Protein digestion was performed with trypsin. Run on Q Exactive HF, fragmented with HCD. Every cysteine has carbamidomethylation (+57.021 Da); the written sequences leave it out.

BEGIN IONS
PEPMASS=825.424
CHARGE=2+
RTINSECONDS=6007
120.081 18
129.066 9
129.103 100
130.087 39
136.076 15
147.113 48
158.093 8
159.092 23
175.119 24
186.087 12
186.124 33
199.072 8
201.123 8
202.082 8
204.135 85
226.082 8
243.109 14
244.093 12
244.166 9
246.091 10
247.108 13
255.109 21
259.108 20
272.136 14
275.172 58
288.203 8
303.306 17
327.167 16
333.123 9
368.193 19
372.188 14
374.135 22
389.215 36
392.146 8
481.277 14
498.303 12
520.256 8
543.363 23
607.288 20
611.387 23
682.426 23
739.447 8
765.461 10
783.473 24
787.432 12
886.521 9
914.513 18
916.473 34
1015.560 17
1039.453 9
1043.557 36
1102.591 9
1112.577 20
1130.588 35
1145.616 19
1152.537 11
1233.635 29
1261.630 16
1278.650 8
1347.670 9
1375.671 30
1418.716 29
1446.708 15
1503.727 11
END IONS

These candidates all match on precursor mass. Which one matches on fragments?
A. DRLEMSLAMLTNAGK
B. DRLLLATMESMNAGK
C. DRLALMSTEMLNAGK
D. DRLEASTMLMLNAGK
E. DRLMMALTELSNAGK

Pick B, DRLLLATMESMNAGK. b and y ions with a match: 10 for A, 20 for B, 9 for C, 9 for D and 9 for E.

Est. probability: 99%
Assigned peaks: 147.113: y1; 204.135: y2; 275.172: y3; 389.215: y4; 520.256: y5; 607.288: y6; 1039.453: y10; 1152.537: y11; 272.136: b2; 498.303: b4; 611.387: b5; 682.426: b6; 783.473: b7; 914.513: b8; 1043.557: b9; 1130.588: b10; 1261.630: b11; 1375.671: b12; 1446.708: b13; 1503.727: b14; 129.103: y1-H2O; 130.087: y1-NH3; 186.124: y2-H2O; 372.188: y4-NH3; 255.109: b2-NH3; 368.193: b3-NH3; 481.277: b4-NH3; 765.461: b7-H2O; 1112.577: b10-H2O; 886.521: a8; 1015.560: a9; 1102.591: a10; 1233.635: a11; 1347.670: a12; 1418.716: a13; 129.066: internal AG; 158.093: internal NA-CO; 186.087: internal NA; 243.109: internal NAG; 246.091: internal MN; 333.123: internal SMN